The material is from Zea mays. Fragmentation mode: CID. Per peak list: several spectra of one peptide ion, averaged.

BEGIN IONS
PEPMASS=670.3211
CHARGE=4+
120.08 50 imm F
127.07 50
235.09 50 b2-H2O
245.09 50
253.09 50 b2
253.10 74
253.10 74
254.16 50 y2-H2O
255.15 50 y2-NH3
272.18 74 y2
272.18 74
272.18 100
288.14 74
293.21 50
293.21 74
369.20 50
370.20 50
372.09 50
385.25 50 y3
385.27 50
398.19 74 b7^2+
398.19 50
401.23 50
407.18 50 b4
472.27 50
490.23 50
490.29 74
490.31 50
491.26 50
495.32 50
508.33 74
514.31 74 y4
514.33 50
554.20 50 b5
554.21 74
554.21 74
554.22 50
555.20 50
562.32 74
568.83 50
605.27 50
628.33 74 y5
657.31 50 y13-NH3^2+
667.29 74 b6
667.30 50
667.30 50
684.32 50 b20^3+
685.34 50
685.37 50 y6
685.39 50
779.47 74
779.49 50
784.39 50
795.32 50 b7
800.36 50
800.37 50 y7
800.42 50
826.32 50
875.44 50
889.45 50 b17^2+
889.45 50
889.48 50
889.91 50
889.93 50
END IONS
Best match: DHPGM[Oxidation]IQVFLGHSGGLDTDGNELPR - 99%
Mods: oxidation on M5; Monoisotopic mass: 2677.2555 Da; Order not fixed by the main ion series: D1-H2, P3-G4, V8-D17, P24-R25